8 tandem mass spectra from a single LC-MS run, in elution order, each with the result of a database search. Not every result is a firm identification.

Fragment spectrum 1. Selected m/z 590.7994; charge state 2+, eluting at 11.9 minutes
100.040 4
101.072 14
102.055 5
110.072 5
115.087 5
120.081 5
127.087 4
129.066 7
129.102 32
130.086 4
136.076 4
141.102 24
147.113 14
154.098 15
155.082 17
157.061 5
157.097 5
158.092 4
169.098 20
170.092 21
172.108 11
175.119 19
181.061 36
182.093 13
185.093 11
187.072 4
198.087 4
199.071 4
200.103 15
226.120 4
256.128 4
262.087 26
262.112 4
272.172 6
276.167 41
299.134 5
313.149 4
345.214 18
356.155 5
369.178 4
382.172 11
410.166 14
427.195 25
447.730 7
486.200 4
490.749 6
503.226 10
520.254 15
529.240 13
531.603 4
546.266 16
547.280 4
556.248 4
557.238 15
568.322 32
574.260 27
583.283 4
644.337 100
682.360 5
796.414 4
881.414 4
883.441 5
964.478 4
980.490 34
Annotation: 175.119 (y1); 272.172 (y2); 568.322 (y6); 682.360 (y7); 796.414 (y8); 883.441 (y9); 980.490 (y10); 490.749 (y10(2+)); 200.103 (b2); 158.092 (y1-NH3); 182.093 (b2-H2O); 101.072 (a1); 172.108 (a2); 226.120 (internal PAG); 256.128 (internal APS); 299.134 (internal PSN)
Top hit: QAPSNNPAGAPR with an M+1 precursor (confident, 99%)
Calculated monoisotopic mass: 1178.5792 Da | Bonds covered: 7 of 11 | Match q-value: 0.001

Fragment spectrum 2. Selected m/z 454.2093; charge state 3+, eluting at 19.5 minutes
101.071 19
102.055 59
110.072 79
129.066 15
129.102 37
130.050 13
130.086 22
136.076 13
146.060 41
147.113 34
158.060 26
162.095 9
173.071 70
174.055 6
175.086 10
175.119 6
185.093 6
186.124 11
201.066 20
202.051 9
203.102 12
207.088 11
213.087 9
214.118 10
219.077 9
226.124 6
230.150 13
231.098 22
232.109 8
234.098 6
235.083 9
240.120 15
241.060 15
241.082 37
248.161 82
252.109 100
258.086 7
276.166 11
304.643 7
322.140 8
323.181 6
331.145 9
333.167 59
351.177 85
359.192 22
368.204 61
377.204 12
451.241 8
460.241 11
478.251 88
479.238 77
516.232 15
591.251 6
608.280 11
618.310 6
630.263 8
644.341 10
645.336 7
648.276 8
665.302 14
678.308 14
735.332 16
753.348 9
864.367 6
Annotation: 147.113 (y1); 248.161 (y2); 377.204 (y3); 478.251 (y4); 753.348 (y6); 252.109 (b2); 351.177 (b3); 479.238 (b4); 240.120 (b4(2+)); 608.280 (b5); 304.643 (b5(2+)); 665.302 (b6); 129.102 (y1-H2O); 130.086 (y1-NH3); 230.150 (y2-H2O); 359.192 (y3-H2O); 460.241 (y4-H2O); 678.308 (y5-H2O); 735.332 (y6-H2O); 864.367 (y7-H2O); 234.098 (b2-H2O); 235.083 (b2-NH3); 333.167 (b3-H2O); 591.251 (b5-NH3); 648.276 (b6-NH3); 323.181 (a3); 451.241 (a4); 186.124 (internal NV-CO); 203.102 (internal TE-CO); 213.087 (internal TE-H2O); 214.118 (internal NV); 231.098 (internal TE); 101.071 (immonium Q); 102.055 (immonium E); 110.072 (immonium H)
Top hit: HNVQEGW[+31.9898]TETK (fairly confident, 90%)
Calculated monoisotopic mass: 1359.6055 Da | Precursor error: +0.4 ppm | Bonds covered: 9 of 10 | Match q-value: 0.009

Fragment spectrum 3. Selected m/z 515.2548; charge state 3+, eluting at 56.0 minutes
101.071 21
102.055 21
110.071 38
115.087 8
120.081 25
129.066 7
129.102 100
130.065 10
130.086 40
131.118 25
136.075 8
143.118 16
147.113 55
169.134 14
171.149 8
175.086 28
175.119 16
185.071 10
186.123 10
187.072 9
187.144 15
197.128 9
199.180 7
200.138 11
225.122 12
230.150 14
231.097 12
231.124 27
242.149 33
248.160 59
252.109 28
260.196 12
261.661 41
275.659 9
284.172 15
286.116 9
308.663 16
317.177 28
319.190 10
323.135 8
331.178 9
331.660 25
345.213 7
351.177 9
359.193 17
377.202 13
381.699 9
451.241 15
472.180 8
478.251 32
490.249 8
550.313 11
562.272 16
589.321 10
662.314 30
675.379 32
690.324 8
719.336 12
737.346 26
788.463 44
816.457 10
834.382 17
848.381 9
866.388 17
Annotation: 147.113 (y1); 248.160 (y2); 377.202 (y3); 478.251 (y4); 737.346 (y6); 866.388 (y7); 200.138 (b2); 451.241 (b4); 550.313 (b5); 275.659 (b5(2+)); 129.102 (y1-H2O); 130.086 (y1-NH3); 230.150 (y2-H2O); 359.193 (y3-H2O); 662.314 (y5-H2O); 331.660 (y5-H2O(2+)); 719.336 (y6-H2O); 848.381 (y7-H2O); 319.190 (b3-H2O); 331.178 (b6-NH3(2+)); 690.324 (b12-H2O(2+)); 351.177 (internal HNV); 101.071 (immonium Q); 102.055 (immonium E); 110.071 (immonium H)
Top hit: AKHNVQEGW[+15.9949]TETK (leaning, 75%)

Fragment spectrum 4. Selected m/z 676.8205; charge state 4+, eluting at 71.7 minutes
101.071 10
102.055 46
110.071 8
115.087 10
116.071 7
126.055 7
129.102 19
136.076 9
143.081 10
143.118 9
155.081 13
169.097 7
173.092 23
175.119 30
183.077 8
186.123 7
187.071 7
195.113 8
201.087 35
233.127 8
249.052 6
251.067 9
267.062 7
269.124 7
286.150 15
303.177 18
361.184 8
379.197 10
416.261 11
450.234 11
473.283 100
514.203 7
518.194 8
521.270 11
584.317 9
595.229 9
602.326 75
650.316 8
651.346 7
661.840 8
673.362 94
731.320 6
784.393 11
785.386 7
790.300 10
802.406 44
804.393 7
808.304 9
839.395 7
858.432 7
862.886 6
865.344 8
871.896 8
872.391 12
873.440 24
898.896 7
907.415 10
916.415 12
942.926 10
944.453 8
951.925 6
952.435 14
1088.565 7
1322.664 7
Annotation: 175.119 (y1); 303.177 (y2); 416.261 (y3); 473.283 (y4); 602.326 (y5); 673.362 (y6); 802.406 (y7); 873.440 (y8); 1322.664 (y13); 661.840 (y13(2+)); 187.071 (b1); 865.344 (b8); 916.415 (b17(2+)); 951.925 (b18(2+)); 286.150 (y2-NH3); 584.317 (y5-H2O); 784.393 (y7-H2O); 518.194 (b4-H2O); 731.320 (b13-H2O(2+)); 871.896 (b16-H2O(2+)); 872.391 (b16-NH3(2+)); 907.415 (b17-H2O(2+)); 942.926 (b18-H2O(2+)); 115.087 (internal AA-CO); 143.081 (internal AA); 155.081 (internal GP); 173.092 (internal AE-CO); 183.077 (internal AE-H2O); 195.113 (internal PP); 201.087 (internal AE); 379.197 (internal PPPS); 450.234 (internal PPPSA); 521.270 (internal PPPSAA); 101.071 (immonium Q); 102.055 (immonium E); 110.071 (immonium H); 136.076 (immonium Y); 952.435 (b18(2+) iso1)
Top hit: [+57.0215]-EPHDGQSGPYEKPPPSAAEAEGLQR (doubtful, 35%)

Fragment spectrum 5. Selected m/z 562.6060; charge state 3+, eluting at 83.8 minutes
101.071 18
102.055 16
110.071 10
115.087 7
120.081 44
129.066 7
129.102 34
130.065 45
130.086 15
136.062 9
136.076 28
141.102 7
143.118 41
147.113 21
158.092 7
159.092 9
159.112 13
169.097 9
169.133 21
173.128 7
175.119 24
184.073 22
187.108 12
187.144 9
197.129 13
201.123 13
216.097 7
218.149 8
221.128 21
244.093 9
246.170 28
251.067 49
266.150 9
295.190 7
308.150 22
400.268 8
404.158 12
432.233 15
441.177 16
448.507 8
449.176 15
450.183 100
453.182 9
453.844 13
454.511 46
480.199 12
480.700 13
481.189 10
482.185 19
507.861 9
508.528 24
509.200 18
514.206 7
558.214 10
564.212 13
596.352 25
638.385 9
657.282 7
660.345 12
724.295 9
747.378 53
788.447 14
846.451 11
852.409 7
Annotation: 175.119 (y1); 432.233 (y3); 660.345 (y5); 747.378 (y6); 846.451 (y7); 158.092 (y1-NH3); 724.295 (b7-H2O); 221.128 (a2); 102.055 (immonium E); 120.081 (immonium F); 159.092 (immonium W)
Top hit: TFM[+15.9949]STGTPVSVEAWR with an M+1 precursor (fairly confident, 85%)
Calculated monoisotopic mass: 1683.7927 Da | Bonds covered: 5 of 14 | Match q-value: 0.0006

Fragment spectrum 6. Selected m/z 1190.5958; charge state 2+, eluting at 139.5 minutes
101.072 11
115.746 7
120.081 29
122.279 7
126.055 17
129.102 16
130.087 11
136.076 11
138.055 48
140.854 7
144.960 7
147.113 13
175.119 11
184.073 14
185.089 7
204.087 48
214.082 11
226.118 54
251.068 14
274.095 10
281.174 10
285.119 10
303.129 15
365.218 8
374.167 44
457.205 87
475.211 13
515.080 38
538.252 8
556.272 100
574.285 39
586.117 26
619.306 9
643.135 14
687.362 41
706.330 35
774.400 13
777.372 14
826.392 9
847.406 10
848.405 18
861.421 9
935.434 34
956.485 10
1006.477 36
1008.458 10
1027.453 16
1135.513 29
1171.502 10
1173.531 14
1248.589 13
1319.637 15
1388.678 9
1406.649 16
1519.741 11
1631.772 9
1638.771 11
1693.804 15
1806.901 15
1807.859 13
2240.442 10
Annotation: 147.113 (y1); 619.306 (y7); 706.330 (y8); 777.372 (y9); 848.405 (y10); 935.434 (y11); 1006.477 (y12); 1135.513 (y13); 1248.589 (y14); 1319.637 (y15); 1406.649 (y16); 1519.741 (y17); 1693.804 (y19); 847.406 (y19(2+)); 1806.901 (y20); 303.129 (b3); 374.167 (b4); 475.211 (b5); 574.285 (b6); 687.362 (b7); 774.400 (b8); 861.421 (b9); 129.102 (y1-H2O); 130.087 (y1-NH3); 1388.678 (y16-H2O); 214.082 (b2-H2O); 285.119 (b3-H2O); 457.205 (b5-H2O); 556.272 (b6-H2O); 956.485 (b10-H2O)
Top hit: [+57.0215]-SSAATVLSSLSALEASAASGSAADAK (leaning, 75%)

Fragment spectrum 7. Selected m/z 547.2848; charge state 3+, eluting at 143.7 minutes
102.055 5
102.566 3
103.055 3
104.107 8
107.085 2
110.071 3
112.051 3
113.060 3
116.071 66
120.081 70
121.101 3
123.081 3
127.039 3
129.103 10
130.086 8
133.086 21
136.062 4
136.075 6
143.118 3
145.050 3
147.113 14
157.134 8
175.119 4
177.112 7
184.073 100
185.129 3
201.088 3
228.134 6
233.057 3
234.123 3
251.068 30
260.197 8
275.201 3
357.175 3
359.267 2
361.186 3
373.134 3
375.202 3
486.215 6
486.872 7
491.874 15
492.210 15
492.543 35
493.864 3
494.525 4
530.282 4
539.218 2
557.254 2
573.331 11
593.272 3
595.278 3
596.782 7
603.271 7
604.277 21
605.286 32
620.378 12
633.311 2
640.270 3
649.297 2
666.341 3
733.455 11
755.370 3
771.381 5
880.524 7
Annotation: 147.113 (y1); 260.197 (y2); 359.267 (y3); 620.378 (y5); 733.455 (y6); 880.524 (y7); 185.129 (b2); 357.175 (b4); 486.215 (b5); 557.254 (b6); 129.103 (y1-H2O); 130.086 (y1-NH3); 157.134 (a2); 361.186 (internal NFV); 373.134 (internal AGDE); 375.202 (internal FLN); 102.055 (immonium E); 120.081 (immonium F)
Top hit: LAGDEASDFLNFVIK with an M+1 precursor (confident, 99%)
Calculated monoisotopic mass: 1637.8301 Da | Bonds covered: 10 of 14 | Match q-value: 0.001

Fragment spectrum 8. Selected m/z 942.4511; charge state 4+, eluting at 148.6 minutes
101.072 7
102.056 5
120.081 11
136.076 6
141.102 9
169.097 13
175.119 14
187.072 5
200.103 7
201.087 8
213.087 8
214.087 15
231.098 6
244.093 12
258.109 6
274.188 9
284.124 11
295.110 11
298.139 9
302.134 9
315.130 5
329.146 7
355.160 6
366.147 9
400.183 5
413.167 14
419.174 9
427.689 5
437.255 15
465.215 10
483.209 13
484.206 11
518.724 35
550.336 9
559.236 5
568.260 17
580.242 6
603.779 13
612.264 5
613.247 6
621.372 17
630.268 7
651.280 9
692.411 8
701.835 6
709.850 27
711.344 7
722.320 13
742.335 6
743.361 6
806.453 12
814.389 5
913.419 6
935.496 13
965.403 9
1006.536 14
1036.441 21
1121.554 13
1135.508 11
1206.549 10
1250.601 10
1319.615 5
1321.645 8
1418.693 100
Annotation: 175.119 (y1); 274.188 (y2); 437.255 (y3); 550.336 (y4); 621.372 (y5); 692.411 (y6); 806.453 (y7); 935.496 (y8); 1006.536 (y9); 1121.554 (y10); 1250.601 (y11); 1321.645 (y12); 1418.693 (y13); 709.850 (y13(2+)); 258.109 (internal DAA); 284.124 (internal TEA-H2O); 298.139 (internal PAE); 302.134 (internal TEA); 315.130 (internal AEN); 329.146 (internal AEQ); 400.183 (internal AEQA); 413.167 (internal PAED); 484.206 (internal PAEDA); 613.247 (internal PAEDAE); 101.072 (immonium Q); 102.056 (immonium E); 120.081 (immonium F); 136.076 (immonium Y)
Top hit: FMAVDAADQ[+0.9840]ALAITEAEQAAETVPAEDAENAALYVR with an M+1 precursor (doubtful, 35%); or FMAVDAADQALAITEAEQ[+0.9840]AAETVPAEDAENAALYVR with an M+1 precursor (doubtful, 30%); or FMAVDAADQALAITEAEQAAETVPAEDAENAALYVR with an M+2 precursor (doubtful, 25%)

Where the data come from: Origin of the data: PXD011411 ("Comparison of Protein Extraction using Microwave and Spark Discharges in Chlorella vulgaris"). The origin of the sample is Chlorella vulgaris. The study compares protein extraction from the green alga Chlorella vulgaris by classical microwave treatment and by a self-developed spark discharge (plasma), and looks at protein modifications to judge which method is gentler. Proteins were recovered from the supernatant and the pellet, processed either directly after treatment or after 2 h incubation on ice. Proteins were subjected to digestion with trypsin. Peptides were fragmented with HCD and the spectra were recorded on Q Exactive.